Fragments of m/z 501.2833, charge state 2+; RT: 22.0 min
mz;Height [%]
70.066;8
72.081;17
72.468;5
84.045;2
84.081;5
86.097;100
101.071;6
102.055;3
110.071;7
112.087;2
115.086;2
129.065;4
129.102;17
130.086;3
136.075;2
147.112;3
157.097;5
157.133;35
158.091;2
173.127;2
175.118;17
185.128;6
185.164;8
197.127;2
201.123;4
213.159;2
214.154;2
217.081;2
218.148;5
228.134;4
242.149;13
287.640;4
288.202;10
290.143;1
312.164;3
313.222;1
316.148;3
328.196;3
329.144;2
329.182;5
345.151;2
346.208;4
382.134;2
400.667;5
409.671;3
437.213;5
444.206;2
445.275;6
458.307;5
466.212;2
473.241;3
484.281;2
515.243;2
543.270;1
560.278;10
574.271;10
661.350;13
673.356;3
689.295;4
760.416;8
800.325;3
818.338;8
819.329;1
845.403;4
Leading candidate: GAIVTDVQAK
Est. probability: 99%
Could also be: -
Calculated mass: 1000.5553 Da | Share of listed intensity explained: 56% | Protein match: Serine protease Do (degP, A0A0K2G813) | Residues: 288-297 | Organism: Nitrospira moscoviensis
Annotated peaks: 72.081 -> imm(V), 84.045 -> imm(Q-NH3), 84.081 -> imm(K-NH3), 86.097 -> imm(L/I), 101.071 -> a2, 129.065 -> b2, 129.102 -> y1-H2O, 130.086 -> y1-NH3, 147.112 -> y1, 185.164 -> internal IV-CO, 201.123 -> y2-NH3, 213.159 -> internal IV, 214.154 -> a3, 217.081 -> internal TD, 218.148 -> y2, 228.134 -> internal VQ, 242.149 -> b3, 316.148 -> internal VTD, 328.196 -> y3-H2O, 329.182 -> y3-NH3, 346.208 -> y3, 444.206 -> internal TDVQ, 445.275 -> y4, 543.270 -> y5-NH3, 661.350 -> y6, 760.416 -> y7
Probable second peptide in the scan: AIEDHFDR, charge 2, m/z 501.73; its peaks: 175.118 -> y1, 185.128 -> b2, 290.143 -> y2, 437.213 -> y3, 574.271 -> y4, 689.295 -> y5, 818.338 -> y6

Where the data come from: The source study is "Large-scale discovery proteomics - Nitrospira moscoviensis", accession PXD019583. The sample is from Nitrospira moscoviensis. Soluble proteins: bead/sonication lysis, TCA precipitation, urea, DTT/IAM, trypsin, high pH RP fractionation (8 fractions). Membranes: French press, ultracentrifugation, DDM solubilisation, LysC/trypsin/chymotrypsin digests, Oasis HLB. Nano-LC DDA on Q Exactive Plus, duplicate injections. Protein digestion was performed with trypsin.